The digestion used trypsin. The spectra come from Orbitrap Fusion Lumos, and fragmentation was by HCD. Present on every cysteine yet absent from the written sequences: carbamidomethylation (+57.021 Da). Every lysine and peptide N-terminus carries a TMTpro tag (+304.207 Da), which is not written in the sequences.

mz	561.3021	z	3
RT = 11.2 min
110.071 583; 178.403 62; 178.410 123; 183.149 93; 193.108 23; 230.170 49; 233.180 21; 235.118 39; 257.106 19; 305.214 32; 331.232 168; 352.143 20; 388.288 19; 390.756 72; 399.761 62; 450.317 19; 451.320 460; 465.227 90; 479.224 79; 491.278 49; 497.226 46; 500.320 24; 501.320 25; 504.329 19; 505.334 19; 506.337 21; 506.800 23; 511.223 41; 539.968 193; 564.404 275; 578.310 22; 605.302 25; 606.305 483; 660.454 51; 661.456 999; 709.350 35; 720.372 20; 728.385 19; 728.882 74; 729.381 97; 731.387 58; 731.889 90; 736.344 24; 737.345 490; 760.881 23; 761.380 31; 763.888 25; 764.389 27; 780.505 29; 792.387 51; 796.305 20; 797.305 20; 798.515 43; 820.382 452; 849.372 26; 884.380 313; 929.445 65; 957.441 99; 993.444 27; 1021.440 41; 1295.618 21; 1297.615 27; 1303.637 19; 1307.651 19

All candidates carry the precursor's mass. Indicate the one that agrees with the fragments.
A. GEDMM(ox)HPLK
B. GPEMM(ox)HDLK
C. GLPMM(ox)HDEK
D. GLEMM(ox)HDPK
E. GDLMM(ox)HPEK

A: GEDMM(ox)HPLK. b and y ions matched: 12 for A, 2 for B, 1 for C, 1 for D and 1 for E.

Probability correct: 0.99
Labelled peaks: immonium H = 110.071, int. HP = 235.118, tag ion = 305.214, y3++ = 331.232, y4++ = 399.761, y1+ = 451.320, b2+ = 491.278, b6++ = 511.223, parent-CH4SO+++ = 539.968, y2+ = 564.404, a3+ = 578.310, b3+ = 606.305, y3+ = 661.456, a4+ = 709.350, b4+ = 737.345, y4-H2O+ = 780.505, y4+ = 798.515, b5-CH4SO+ = 820.382, b5+ = 884.380, b6-CH4SO+ = 957.441, a6+ = 993.444, b6+ = 1021.440, y8-NH3+ = 1303.637